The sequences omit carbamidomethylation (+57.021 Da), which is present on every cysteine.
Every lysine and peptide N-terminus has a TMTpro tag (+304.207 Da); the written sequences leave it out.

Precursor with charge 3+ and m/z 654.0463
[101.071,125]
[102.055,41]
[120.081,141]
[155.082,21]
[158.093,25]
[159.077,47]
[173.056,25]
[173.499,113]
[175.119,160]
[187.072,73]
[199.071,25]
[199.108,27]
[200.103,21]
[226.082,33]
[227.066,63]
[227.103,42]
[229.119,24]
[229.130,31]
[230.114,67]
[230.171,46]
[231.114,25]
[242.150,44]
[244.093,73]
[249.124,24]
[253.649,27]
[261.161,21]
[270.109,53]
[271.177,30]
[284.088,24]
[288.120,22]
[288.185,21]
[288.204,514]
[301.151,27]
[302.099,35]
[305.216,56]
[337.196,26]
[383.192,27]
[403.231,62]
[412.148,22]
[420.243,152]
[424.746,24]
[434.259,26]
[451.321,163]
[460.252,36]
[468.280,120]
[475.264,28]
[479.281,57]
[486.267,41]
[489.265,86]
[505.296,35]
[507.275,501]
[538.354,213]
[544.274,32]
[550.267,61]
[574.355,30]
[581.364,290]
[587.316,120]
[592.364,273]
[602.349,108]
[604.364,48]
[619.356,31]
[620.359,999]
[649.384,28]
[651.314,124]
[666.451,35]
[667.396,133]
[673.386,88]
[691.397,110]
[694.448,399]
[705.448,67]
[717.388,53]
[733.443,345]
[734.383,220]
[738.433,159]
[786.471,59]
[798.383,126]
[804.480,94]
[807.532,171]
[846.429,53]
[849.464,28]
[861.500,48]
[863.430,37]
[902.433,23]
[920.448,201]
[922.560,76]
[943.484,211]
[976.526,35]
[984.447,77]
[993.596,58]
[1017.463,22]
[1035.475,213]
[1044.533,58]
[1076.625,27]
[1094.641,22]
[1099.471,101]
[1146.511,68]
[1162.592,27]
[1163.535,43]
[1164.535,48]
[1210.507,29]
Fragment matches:
y1	451.321
y2	538.354
y3	667.396
y4	738.433
b1	468.280
b2	581.364
b3	694.448
b4	807.532
b5	922.560
b6	993.596
b7	1094.641
y3-H2O	649.384
y5-NH3	849.464
y5-H2O++	424.746
y6-H2O++	475.264
b7-H2O	1076.625
a3	666.451
internal N(deam)AT-H2O	270.109
internal N(deam)AT	288.120
internal ATQ	301.151
imm Q	101.071
imm E	102.055
tag ion	305.216
Leading candidate: YLILN(deam)ATQAESK, probability 99%
Mods: deamidation on N5
Formula: C76[13C]14H148N16[15N]4O27
Monoisotopic mass: 1959.1174 Da
Mass error: -0.2 ppm
Explained intensity: 24%
Bond coverage: 11 of 11
Species: Mus musculus
Order taken from the database: none

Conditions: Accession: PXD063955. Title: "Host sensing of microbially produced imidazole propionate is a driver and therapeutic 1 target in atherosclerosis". Species: Mus musculus. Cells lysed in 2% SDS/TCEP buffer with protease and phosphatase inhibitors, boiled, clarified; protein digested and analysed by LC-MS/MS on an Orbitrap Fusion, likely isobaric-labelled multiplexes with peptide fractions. Cleavage enzyme: trypsin. Tandem mass spectra were obtained on Orbitrap Fusion by means of HCD fragmentation.